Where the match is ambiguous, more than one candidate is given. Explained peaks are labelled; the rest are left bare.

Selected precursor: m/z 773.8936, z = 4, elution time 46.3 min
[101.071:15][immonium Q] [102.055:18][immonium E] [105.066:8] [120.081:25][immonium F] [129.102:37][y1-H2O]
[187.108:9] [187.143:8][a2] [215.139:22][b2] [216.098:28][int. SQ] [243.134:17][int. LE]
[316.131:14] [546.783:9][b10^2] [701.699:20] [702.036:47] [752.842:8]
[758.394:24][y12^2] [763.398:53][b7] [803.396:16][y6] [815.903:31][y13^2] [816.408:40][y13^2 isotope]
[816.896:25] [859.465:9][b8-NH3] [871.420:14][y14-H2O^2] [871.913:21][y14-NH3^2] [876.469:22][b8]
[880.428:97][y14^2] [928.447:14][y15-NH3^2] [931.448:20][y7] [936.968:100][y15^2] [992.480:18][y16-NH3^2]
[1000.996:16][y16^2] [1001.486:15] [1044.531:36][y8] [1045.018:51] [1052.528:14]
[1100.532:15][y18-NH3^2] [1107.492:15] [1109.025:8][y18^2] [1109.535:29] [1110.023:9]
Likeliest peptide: LTKDFSALESQLQ[Deamidated]DTQELLQEENRQK
Est. probability: 85%
Mods: deamidation on Q13
Monoisotopic mass: 3091.5310 Da
Precursor mass error: +4.6 ppm
Explained intensity: 73%
Bond coverage: 11 of 25
Source protein: Myosin-9 (MYH9, P35579)
Position in protein: 1299-1324
Residues whose order the peaks leave open: L1-T2, K3-A7, E9-S10, T15-L18, E21-K26

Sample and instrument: The origin of the sample is Homo sapiens. The sample: strain: HUVEC; material: endothelial cell lysate immunoprecipitate; genotype: p130Cas 15F mutant overexpression; treatment: VEGF; time: 10 min; extract: p130Cas IP; method: nanoLC-MS/MS Q Exactive, label-free DDA. Digestion was done with trypsin. Spectra were acquired by HCD fragmentation.